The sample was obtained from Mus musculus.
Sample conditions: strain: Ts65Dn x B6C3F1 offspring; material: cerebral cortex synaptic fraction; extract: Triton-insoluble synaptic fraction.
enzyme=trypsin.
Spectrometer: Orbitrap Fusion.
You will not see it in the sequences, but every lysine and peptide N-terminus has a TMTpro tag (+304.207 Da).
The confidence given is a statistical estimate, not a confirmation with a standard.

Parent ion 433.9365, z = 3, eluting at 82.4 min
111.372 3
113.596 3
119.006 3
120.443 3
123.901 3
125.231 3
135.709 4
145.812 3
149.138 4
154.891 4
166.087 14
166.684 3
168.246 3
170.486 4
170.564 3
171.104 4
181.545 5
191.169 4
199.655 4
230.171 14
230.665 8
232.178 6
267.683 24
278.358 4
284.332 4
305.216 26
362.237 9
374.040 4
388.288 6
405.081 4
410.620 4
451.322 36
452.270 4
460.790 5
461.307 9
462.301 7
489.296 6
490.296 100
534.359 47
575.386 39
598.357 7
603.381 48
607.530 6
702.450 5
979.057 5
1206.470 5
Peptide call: GAGLVM[Oxidation]K - good, 95%
Monoisotopic mass: 1298.7877 Da
Matched intensity: 62%
Cleavages seen: 5 of 6
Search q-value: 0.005
Organism: Mus musculus
Precursor neutral mass: 1298.788 Da
Assigned peaks:
451.322,y1
598.357,y2
362.237,b1
490.296,b3
603.381,b4
702.450,b5
534.359,y2-CH4SO
462.301,a3
575.386,a4
305.216,intact tag